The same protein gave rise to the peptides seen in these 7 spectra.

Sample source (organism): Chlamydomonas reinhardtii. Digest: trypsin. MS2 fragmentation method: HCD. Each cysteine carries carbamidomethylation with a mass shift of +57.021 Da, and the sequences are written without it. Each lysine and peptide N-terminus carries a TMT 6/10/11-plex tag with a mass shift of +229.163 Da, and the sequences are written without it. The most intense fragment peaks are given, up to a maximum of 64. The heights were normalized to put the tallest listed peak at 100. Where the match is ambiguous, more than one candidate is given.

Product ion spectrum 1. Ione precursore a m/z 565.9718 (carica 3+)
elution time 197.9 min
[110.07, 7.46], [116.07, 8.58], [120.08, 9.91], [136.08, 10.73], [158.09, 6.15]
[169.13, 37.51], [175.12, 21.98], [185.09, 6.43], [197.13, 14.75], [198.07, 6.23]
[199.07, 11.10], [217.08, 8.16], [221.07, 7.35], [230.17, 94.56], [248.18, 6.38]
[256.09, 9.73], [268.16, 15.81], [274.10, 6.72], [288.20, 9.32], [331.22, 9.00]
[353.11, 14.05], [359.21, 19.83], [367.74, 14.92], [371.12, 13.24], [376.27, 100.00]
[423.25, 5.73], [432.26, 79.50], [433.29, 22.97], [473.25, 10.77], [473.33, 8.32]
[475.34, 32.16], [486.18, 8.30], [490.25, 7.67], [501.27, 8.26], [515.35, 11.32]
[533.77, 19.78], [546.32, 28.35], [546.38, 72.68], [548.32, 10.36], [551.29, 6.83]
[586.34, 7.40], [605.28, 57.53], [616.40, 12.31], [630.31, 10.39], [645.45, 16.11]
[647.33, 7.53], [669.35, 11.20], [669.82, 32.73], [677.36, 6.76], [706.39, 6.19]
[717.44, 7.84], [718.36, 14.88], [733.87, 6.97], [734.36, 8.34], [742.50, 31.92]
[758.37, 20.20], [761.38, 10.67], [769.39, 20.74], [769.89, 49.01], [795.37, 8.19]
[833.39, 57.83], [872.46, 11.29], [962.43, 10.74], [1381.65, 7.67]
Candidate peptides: {"EMDLDETTRK": "99%"}
Peak labels: 230.17 [cleaved tag]; 331.22 [a1]; 359.21 [b1]; 367.74 [y4^2]; 376.27 [y1]; 423.25 [y5-H2O^2]; 432.26 [y5^2]; 490.25 [b2]; 515.35 [y2-NH3]; 546.32 [y7^2]; 605.28 [b3]; 616.40 [y3-NH3]; 669.35 [y9^2]; 717.44 [y4-NH3]; 718.36 [b4]; 833.39 [b5]; 962.43 [b6]

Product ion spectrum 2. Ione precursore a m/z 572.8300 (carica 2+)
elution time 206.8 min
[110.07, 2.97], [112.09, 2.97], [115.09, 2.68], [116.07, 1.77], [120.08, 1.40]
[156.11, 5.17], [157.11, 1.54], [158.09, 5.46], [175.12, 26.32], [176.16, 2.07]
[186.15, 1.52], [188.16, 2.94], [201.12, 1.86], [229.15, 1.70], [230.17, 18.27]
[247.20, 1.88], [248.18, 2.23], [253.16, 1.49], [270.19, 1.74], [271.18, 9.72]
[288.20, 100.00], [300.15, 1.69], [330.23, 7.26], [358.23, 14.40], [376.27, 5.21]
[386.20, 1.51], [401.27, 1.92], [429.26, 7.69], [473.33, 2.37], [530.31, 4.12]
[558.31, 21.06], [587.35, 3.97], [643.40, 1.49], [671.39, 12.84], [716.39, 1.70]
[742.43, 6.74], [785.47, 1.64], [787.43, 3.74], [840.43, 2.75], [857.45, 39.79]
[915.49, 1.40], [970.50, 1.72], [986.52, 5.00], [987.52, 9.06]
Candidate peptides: {"QAELADLR": "99%"}
Peak labels: 112.09 [R-NH3 immonium]; 157.11 [y1-H2O]; 158.09 [y1-NH3]; 175.12 [y1]; 230.17 [cleaved tag]; 270.19 [y2-H2O]; 271.18 [y2-NH3]; 288.20 [y2]; 300.15 [int(LAD)]; 330.23 [a1]; 358.23 [b1]; 386.20 [y3-NH3]; 401.27 [a2]; 429.26 [b2]; 530.31 [a3]; 558.31 [b3]; 587.35 [y5]; 643.40 [a4]; 671.39 [b4]; 716.39 [y6]; 742.43 [b5]; 787.43 [y7]; 840.43 [b6-NH3]; 857.45 [b6]

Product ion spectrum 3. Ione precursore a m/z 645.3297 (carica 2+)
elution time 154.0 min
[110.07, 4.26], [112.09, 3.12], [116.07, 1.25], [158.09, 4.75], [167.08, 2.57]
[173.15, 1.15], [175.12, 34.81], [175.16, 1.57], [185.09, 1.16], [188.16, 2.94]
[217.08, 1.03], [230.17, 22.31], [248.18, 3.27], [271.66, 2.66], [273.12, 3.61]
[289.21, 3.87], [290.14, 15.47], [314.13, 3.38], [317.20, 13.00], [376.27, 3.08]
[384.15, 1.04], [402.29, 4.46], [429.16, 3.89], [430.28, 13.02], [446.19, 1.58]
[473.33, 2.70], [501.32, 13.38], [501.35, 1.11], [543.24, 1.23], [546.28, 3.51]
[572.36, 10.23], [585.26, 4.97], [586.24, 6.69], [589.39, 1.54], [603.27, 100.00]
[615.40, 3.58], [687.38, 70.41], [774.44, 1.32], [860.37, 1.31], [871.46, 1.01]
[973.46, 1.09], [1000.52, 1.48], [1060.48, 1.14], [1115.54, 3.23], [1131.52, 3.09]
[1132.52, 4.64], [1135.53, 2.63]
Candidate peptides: {"SLAADPSEDR": "99%"}
Peak labels: 112.09 [R-NH3 immonium]; 158.09 [y1-NH3]; 167.08 [int(PS-H2O)]; 175.12 [y1]; 185.09 [int(PS)]; 217.08 [int(SE)]; 230.17 [cleaved tag]; 273.12 [y2-NH3]; 289.21 [a1]; 290.14 [y2]; 314.13 [int(PSE)]; 317.20 [b1]; 402.29 [a2]; 429.16 [int(DPSE)]; 430.28 [b2]; 473.33 [a3]; 501.32 [b3]; 572.36 [b4]; 585.26 [y5-H2O]; 586.24 [y5-NH3]; 603.27 [y5]; 687.38 [b5]; 860.37 [y8]; 871.46 [b7]; 973.46 [y9]; 1115.54 [b9]

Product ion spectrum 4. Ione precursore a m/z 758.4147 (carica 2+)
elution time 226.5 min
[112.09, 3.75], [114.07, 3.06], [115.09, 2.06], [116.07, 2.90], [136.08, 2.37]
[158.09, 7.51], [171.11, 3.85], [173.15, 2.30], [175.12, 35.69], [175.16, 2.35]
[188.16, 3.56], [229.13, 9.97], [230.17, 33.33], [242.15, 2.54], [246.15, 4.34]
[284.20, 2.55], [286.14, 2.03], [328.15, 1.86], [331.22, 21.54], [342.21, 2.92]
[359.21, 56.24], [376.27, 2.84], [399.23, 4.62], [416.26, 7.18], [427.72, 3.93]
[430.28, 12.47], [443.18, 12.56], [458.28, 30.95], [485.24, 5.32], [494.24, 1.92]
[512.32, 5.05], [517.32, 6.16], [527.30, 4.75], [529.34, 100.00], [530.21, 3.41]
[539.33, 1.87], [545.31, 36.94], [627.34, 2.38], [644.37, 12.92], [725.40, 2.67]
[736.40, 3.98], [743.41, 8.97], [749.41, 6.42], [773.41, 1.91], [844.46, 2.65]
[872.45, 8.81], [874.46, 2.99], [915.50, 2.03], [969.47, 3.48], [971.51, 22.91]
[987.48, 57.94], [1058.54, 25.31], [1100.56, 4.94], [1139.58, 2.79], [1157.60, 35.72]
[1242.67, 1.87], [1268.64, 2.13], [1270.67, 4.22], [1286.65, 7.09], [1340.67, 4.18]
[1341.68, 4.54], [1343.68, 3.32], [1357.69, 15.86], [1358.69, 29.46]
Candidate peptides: {"EVSPTEDIGLAR": "99%"}
Peak labels: 112.09 [R-NH3 immonium]; 158.09 [y1-NH3]; 171.11 [int(IG)]; 175.12 [y1]; 229.13 [y2-NH3]; 230.17 [cleaved tag]; 242.15 [int(GLA)]; 246.15 [y2]; 284.20 [int(IGL)]; 286.14 [int(SPT)]; 328.15 [int(PTE)]; 331.22 [a1]; 342.21 [y3-NH3]; 359.21 [b1]; 399.23 [y4-NH3]; 416.26 [y4]; 430.28 [a2]; 443.18 [int(PTED)]; 458.28 [b2]; 512.32 [y5-NH3]; 517.32 [a3]; 527.30 [b3-H2O]; 529.34 [y5]; 545.31 [b3]; 627.34 [y6-NH3]; 644.37 [y6]; 725.40 [b5-H2O]; 743.41 [b5]; 749.41 [prec-H2O^2]; 773.41 [y7]; 844.46 [a6]; 872.45 [b6]; 874.46 [y8]; 969.47 [b7-H2O]; 971.51 [y9]; 987.48 [b7]; 1058.54 [y10]; 1100.56 [b8]; 1242.67 [a10]; 1270.67 [b10]

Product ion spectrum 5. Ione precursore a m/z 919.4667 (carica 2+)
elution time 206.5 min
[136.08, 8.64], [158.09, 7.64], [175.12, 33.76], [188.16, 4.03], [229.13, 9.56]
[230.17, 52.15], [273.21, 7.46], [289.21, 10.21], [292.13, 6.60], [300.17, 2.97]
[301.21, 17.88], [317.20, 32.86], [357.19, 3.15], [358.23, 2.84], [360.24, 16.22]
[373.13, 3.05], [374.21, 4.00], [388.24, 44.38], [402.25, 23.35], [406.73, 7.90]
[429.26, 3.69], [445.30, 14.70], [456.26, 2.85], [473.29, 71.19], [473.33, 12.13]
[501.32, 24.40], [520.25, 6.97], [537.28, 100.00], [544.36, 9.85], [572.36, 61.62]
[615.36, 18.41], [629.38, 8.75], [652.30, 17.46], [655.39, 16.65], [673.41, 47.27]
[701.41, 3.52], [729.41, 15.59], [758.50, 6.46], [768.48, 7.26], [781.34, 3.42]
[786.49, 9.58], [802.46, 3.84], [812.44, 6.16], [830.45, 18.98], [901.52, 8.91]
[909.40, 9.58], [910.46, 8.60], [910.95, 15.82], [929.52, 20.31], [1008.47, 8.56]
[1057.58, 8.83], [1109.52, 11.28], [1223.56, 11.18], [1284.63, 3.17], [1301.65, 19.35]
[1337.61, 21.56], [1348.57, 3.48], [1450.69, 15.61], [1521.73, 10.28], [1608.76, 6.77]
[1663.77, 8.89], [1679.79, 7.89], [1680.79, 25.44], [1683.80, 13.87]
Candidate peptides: {"SAINNTVQEDYGAAR": "99%"}
Peak labels: 136.08 [Y immonium]; 158.09 [y1-NH3]; 175.12 [y1]; 229.13 [y2-NH3]; 230.17 [cleaved tag]; 289.21 [a1]; 292.13 [int(YGA)]; 300.17 [y3-NH3]; 317.20 [b1]; 357.19 [y4-NH3]; 360.24 [a2]; 373.13 [int(QED)]; 374.21 [y4]; 388.24 [b2]; 473.33 [a3]; 501.32 [b3]; 520.25 [y5-NH3]; 537.28 [y5]; 615.36 [b4]; 652.30 [y6]; 701.41 [a5]; 729.41 [b5]; 781.34 [y7]; 802.46 [a6]; 812.44 [b6-H2O]; 830.45 [b6]; 909.40 [y8]; 910.46 [prec-H2O^2]; 910.95 [prec-NH3^2]; 929.52 [b7]; 1008.47 [y9]; 1057.58 [b8]; 1109.52 [y10]; 1223.56 [y11]; 1284.63 [b10-NH3]; 1301.65 [b10]; 1337.61 [y12]; 1450.69 [y13]; 1521.73 [b12]

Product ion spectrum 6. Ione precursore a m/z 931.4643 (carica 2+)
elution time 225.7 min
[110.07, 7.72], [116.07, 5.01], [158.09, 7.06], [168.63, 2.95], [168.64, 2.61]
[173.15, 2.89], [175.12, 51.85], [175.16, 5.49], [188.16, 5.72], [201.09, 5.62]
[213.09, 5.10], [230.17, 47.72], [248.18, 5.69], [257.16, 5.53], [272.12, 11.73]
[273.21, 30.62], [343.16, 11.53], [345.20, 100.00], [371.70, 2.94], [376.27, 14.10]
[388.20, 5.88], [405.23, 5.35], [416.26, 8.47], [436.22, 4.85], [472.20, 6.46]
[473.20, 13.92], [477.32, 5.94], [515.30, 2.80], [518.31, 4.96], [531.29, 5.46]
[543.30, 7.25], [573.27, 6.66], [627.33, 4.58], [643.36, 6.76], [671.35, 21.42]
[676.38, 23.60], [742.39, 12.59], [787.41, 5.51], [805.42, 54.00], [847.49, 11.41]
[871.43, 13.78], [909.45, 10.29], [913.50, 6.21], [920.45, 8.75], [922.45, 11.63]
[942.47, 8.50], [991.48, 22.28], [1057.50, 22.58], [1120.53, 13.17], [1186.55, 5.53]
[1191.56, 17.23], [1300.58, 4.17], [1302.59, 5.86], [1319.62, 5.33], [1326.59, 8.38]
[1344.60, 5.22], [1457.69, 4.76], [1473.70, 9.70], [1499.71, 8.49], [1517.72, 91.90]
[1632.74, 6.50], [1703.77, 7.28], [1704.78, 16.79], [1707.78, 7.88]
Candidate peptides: {"DPTQAEADEGTIMVR": "99%"}
Peak labels: 158.09 [y1-NH3]; 175.12 [y1]; 201.09 [int(AE)]; 230.17 [cleaved tag]; 257.16 [y2-NH3]; 272.12 [int(AEA)]; 345.20 [b1]; 388.20 [y3-NH3]; 405.23 [y3]; 515.30 [a3]; 518.31 [y4]; 543.30 [b3]; 643.36 [a4]; 671.35 [b4]; 676.38 [y6]; 742.39 [b5]; 787.41 [y7-H2O]; 805.42 [y7]; 871.43 [b6]; 920.45 [y8]; 922.45 [prec-H2O^2]; 942.47 [b7]; 991.48 [y9]; 1057.50 [b8]; 1120.53 [y10]; 1186.55 [b9]; 1191.56 [y11]; 1302.59 [y12-NH3]; 1319.62 [y12]; 1326.59 [b11-H2O]; 1344.60 [b11]; 1457.69 [b12]; 1499.71 [y14-H2O]; 1517.72 [y14]

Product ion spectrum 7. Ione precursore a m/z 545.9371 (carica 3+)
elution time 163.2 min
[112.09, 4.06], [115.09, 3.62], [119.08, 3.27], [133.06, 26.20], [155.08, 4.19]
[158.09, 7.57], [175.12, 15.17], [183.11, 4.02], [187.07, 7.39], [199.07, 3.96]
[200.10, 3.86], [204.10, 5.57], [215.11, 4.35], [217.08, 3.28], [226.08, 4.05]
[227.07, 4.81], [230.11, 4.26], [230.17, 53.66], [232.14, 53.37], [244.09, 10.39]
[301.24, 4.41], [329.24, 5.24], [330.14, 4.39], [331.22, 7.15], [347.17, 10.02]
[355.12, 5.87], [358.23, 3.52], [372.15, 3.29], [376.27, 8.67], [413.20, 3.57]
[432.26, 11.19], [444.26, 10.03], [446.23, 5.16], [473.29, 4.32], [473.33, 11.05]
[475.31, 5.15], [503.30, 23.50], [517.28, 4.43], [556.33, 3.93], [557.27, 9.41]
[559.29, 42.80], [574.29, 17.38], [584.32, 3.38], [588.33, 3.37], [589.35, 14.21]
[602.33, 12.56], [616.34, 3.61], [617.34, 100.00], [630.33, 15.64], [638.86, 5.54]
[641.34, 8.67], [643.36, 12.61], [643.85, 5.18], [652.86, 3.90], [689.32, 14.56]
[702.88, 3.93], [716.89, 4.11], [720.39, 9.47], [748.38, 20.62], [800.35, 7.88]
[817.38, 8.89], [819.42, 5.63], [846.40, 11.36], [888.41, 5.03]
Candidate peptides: {"TTANMAQDQVDGR": "99%"}
Peak labels: 112.09 [R-NH3 immonium]; 158.09 [y1-NH3]; 175.12 [y1]; 200.10 [int(AQ)]; 215.11 [y2-NH3]; 230.17 [cleaved tag]; 232.14 [y2]; 244.09 [int(QD)]; 330.14 [y3-NH3]; 331.22 [b1]; 347.17 [y3]; 372.15 [int(QDQ)]; 432.26 [b2]; 446.23 [y4]; 475.31 [a3]; 503.30 [b3]; 557.27 [y5-NH3]; 574.29 [y5]; 589.35 [a4]; 617.34 [b4]; 689.32 [y6]; 720.39 [a5]; 748.38 [b5]; 800.35 [y7-NH3]; 817.38 [y7]; 819.42 [b6]; 888.41 [y8]

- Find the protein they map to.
  AAA+ ATPase domain-containing protein (CHLRE_16g685450v5, A0A2K3CUR8).